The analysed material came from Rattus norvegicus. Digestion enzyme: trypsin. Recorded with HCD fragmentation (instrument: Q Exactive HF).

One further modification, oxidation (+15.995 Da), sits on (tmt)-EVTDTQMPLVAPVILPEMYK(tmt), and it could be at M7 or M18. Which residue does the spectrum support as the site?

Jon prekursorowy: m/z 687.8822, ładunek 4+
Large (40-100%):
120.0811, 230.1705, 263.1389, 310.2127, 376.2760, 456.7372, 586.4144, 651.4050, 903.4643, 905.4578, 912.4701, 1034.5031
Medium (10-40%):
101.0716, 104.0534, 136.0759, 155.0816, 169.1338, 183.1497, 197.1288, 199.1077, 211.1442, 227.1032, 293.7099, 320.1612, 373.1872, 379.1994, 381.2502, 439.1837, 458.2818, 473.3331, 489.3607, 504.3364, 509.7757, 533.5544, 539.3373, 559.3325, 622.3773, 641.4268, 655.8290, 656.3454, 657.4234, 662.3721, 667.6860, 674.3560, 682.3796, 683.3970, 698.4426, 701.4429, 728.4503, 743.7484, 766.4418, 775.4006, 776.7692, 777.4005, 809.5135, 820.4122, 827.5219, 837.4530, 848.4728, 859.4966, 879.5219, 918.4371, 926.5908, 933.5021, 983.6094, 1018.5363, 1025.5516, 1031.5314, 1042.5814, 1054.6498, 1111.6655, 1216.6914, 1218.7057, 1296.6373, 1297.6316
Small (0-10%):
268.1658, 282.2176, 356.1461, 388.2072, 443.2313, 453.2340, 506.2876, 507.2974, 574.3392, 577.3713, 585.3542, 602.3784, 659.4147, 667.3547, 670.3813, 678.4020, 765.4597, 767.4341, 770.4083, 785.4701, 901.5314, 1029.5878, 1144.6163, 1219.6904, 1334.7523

Modification at M18 explains y5^2 at 456.7372, y5 at 912.4701 and b7 at 1034.5031; modification at M7 does not. M18 carries the modification: (tmt)-EVTDTQMPLVAPVILPEM(ox)YK(tmt).

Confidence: confident
Explained peaks:
  101.0716 imm. Q
  104.0534 imm. M
  136.0759 imm. Y
  230.1705 intact tag
  268.1658 internal-VAP
  310.2127 internal-PLV
  376.2760 y1
  381.2502 internal-PLVA
  456.7372 y5^2
  458.2818 b2
  539.3373 y2
  559.3325 b3
  577.3713 internal-PLVAPV
  622.3773 y3-CH4SO
  656.3454 b4-H2O
  674.3560 b4
  775.4006 b5
  848.4728 y5-CH4SO
  903.4643 b6
  912.4701 y5
  1025.5516 y6
  1034.5031 b7
  1219.6904 y8-H2O
  1334.7523 y9